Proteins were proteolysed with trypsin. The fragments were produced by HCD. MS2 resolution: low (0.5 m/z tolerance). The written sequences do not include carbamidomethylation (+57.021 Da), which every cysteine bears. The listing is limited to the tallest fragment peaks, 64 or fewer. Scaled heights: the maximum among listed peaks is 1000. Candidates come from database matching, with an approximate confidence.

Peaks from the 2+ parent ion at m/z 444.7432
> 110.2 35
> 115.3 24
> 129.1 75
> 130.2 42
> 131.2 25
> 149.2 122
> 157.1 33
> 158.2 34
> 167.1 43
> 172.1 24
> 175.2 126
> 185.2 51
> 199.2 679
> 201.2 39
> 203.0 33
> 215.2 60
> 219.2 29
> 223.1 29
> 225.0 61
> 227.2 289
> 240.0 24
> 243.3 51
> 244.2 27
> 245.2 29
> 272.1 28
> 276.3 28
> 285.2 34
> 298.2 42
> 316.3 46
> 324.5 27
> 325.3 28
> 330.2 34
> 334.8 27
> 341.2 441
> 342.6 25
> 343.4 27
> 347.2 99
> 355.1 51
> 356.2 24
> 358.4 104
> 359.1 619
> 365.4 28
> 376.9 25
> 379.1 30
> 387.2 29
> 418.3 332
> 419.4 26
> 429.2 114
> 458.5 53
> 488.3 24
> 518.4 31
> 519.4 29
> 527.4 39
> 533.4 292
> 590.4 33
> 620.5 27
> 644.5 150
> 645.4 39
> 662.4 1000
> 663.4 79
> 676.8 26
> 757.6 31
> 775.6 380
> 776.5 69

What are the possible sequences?
LLEDAATR, 0.99

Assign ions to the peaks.
175.2 y1, 276.3 y2, 347.2 y3, 418.3 y4, 533.4 y5, 662.4 y6, 775.6 y7, 227.2 b2, 158.2 y1-NH3, 330.2 y3-NH3, 644.5 y6-H2O, 199.2 a2, 419.4 y4 13C, 663.4 y6 13C, 776.5 y7 13C